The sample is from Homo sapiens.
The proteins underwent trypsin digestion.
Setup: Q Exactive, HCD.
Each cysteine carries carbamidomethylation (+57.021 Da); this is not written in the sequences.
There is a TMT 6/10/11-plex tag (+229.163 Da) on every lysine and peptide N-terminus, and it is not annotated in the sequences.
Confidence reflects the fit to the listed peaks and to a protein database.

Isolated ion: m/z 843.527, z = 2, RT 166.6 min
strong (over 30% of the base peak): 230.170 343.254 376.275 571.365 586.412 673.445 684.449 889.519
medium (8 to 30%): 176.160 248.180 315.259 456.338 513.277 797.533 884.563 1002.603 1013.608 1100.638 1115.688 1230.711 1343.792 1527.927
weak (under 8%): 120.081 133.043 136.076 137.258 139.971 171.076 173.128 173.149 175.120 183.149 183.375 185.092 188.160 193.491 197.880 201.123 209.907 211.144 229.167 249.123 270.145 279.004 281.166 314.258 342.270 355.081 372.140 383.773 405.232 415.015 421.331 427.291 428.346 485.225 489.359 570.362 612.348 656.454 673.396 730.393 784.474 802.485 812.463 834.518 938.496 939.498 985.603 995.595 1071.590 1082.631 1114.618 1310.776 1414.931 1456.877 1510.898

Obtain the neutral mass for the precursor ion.
From (m/z − 1.00728) × 2 we get 1685.039 Da.

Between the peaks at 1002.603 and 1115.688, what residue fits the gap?
The gap amounts to 113.085; the matching residue is leucine or isoleucine (L/I) at residue mass 113.084.

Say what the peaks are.
173.128 [internal IS-CO], 183.149 [internal PI-CO], 185.092 [internal SP], 201.123 [internal IS], 211.144 [internal PI], 230.170 [intact tag], 315.259 [a1], 343.254 [b1], 376.275 [y1], 428.346 [a2], 456.338 [b2], 489.359 [y2], 571.365 [b3], 586.412 [y3], 656.454 [a4], 673.445 [y4], 684.449 [b4], 784.474 [y5-H2O], 797.533 [b5], 802.485 [y5], 834.518 [parent-H2O++], 884.563 [b6], 889.519 [y6], 995.595 [b7-H2O], 1002.603 [y7], 1013.608 [b7], 1082.631 [b8-H2O], 1100.638 [b8], 1115.688 [y8], 1230.711 [y9], 1310.776 [b10], 1343.792 [y10]

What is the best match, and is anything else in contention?
ILDLISESPIK [0.99]

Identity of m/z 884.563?
That peak, m/z 884.563, is b6: the first 6 residues (ILDLIS), charge 1+.

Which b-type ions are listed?
b1, b2, b3, b4, b5, b6, b7, b8 and b10.